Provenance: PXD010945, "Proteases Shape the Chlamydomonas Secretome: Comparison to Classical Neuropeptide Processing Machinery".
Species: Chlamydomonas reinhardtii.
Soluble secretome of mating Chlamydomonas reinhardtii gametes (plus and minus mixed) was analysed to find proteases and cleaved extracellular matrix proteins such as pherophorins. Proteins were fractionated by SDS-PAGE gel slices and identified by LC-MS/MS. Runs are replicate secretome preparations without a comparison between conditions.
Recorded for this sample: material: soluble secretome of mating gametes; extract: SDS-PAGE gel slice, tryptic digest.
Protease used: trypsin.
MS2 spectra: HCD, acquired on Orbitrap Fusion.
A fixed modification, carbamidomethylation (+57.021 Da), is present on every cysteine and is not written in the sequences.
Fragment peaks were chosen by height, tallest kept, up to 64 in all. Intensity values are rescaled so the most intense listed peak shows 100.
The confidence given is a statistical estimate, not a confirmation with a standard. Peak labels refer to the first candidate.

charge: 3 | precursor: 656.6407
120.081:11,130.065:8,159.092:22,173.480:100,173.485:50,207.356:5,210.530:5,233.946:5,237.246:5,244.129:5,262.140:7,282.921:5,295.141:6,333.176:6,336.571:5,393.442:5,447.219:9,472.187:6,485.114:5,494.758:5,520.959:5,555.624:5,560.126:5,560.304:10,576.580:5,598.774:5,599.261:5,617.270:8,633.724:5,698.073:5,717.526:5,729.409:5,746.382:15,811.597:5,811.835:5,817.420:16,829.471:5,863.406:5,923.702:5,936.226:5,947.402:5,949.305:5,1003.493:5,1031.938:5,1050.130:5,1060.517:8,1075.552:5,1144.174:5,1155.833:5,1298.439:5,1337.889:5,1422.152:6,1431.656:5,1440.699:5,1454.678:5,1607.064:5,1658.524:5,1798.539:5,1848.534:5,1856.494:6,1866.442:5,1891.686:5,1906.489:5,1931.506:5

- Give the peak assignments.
  262.140 (y2), 333.176 (y3), 447.219 (y4), 560.304 (y5), 746.382 (y6), 817.420 (y7), 1003.493 (y8), 1060.517 (y9), 617.270 (b6), 244.129 (y2-H2O), 472.187 (b5-NH3), 599.261 (b6-H2O), 947.402 (b10-H2O), 120.081 (imm(F)), 159.092 (imm(W))

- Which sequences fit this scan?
  QAGMTQFGSGWAWLNADK
Confidence: 99%

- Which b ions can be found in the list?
  b6.

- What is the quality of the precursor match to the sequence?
  The computed m/z is 656.6405; the error is therefore +0.3 ppm.